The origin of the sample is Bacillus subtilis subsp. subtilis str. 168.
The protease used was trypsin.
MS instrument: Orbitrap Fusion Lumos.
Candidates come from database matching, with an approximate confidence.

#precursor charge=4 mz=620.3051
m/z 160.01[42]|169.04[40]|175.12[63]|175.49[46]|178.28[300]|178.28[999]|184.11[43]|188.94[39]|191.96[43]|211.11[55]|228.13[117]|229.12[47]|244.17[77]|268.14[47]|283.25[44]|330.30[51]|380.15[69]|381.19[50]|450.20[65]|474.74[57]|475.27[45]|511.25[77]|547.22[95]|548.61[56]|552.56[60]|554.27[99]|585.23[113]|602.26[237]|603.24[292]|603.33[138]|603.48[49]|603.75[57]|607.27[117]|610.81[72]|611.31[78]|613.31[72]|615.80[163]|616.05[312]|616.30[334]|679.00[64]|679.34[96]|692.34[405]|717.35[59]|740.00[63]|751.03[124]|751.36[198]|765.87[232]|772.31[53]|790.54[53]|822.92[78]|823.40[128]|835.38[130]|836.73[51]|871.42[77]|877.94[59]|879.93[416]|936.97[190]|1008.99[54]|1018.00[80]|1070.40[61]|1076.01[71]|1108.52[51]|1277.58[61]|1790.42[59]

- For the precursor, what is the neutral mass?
  The expression (m/z − 1.00728) × 4 evaluates to 2477.191 Da.

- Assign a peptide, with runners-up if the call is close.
  LNTDYIDLFYIHFPDEHTPK (99%)

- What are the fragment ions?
  b2-NH3 at 211.11, b2 at 228.13, y2 at 244.17, internal-TDY at 380.15, y13³⁺ at 548.61, y9²⁺ at 554.27, b5 at 607.27, y10²⁺ at 610.81, y5 at 611.31, p-H2O⁴⁺ at 615.80, p-NH3⁴⁺ at 616.05, p-NH3⁴⁺ iso1 at 616.30, y16³⁺ at 679.00, y16³⁺ iso1 at 679.34, y11²⁺ at 692.34, y17³⁺ at 717.35, y18³⁺ at 751.03, y18³⁺ iso1 at 751.36, y12²⁺ at 765.87, y7 at 823.40, b7 at 835.38, y14²⁺ at 879.93, y16-H2O²⁺ at 1008.99, y16²⁺ at 1018.00

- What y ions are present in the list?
  y2, y5, y7, y9, y10, y11, y12, y13, y14, y16, y17 and y18.

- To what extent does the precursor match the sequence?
  +0.4 ppm, based on a calculated m/z of 620.3049.

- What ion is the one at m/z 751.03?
  The signal at m/z 751.03 corresponds to y18³⁺, namely the last 18 residues (TDYIDLFYIHFPDEHTPK), charge 3+.

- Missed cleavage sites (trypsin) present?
  Missed sites: 0.